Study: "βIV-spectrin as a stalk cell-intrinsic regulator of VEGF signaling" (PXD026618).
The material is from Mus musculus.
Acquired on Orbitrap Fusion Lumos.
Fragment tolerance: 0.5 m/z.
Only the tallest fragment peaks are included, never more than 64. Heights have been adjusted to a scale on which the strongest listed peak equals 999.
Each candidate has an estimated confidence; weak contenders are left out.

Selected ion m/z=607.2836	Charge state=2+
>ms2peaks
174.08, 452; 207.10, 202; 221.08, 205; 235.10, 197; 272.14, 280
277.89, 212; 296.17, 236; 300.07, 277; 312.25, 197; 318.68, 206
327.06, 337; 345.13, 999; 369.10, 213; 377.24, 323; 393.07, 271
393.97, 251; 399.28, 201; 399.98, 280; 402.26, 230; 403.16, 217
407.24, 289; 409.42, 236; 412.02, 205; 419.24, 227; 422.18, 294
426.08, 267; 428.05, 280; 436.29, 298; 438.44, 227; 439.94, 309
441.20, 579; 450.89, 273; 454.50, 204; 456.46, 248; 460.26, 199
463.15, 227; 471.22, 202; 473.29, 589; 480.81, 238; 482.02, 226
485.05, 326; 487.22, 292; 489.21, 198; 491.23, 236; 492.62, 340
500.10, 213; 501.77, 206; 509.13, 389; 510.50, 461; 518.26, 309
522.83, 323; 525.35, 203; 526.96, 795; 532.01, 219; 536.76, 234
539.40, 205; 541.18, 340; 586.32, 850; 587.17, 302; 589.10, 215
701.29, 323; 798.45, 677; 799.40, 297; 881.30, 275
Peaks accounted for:
y3: 402.26
y4: 473.29
y5: 586.32
y6: 701.29
y7: 798.45
y7 2+: 399.98
b2: 235.10
y2-NH3: 272.14
y8-H3PO4 2+: 441.20
a2: 207.10
y9-H3PO4 2+ or a4: 485.05
y5 isotope: 587.17
y7 isotope: 799.40
Proposed peptide: FST(ph)PDLALNR
Certainty: 95%
Mods: phosphorylation on T3; Formula: C50H81N14O19P; Mass error: -1.1 ppm; Matched intensity: 26%; Bond coverage: 6 of 9; From protein: Nucleus accumbens-associated protein 1 (Nacc1, Q7TSZ8); Residues: 207-216; Organism: Mus musculus; Observed mass: 1212.553 Da; Stretches of unproven order: F1-S2, L8-R10